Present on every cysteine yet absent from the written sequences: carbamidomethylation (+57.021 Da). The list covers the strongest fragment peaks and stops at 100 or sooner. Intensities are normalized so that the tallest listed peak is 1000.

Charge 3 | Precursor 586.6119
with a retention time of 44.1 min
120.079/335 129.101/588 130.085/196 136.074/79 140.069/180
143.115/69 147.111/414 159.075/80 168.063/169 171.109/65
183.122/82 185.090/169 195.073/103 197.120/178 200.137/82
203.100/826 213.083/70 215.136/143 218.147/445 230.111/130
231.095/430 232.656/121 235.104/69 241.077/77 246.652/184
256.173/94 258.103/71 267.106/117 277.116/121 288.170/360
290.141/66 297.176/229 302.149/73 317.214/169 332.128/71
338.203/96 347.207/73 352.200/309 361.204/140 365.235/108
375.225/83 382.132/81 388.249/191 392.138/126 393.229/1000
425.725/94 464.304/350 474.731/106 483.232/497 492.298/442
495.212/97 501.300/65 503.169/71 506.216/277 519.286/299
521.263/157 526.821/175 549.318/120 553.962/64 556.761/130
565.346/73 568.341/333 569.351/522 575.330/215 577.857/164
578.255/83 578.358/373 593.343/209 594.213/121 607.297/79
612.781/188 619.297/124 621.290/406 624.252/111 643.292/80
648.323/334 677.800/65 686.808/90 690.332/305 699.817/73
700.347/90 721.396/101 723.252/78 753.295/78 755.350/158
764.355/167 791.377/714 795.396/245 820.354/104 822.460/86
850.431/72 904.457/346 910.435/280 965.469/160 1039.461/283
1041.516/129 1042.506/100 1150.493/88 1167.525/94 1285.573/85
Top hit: TEEIDEHLTAISERD - 0.99
Share of listed intensity explained: 21%
Observed mass: 1756.814 Da
Order taken from the database: T1-E2, E3-I4, D5-E6, S12-E13, R14-D15
Fragment matches:
* 203.100 = a2
* 213.083 = b2-H2O
* 231.095 = b2
* 290.141 = y2
* 506.216 = y4
* 521.263 = y9++
* 619.297 = y5
* 643.292 = y11++
* 690.332 = y6
* 755.350 = y13-H2O++
* 764.355 = y13++
* 791.377 = y7
* 820.354 = y14-NH3++
* 904.457 = y8
* 1041.516 = y9
* 1285.573 = y11
Probably co-isolated: RVHVTQEDFEMAVAK/3 at m/z 587.30, with y1 147.111, y2 218.147, b2 256.173, y3 317.214, y4 388.249, b3 393.229, b4 492.298, y5 519.286, b5 593.343, b6 721.396, y7 795.396, b8 965.469, y9 1039.461, y10 1167.525

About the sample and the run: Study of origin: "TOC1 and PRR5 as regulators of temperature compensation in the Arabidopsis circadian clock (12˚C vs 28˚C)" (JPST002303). The sample derives from Arabidopsis thaliana. Cleavage enzyme: trypsin. Instrument used: Orbitrap Exploris 480. Fragmentation used: HCD.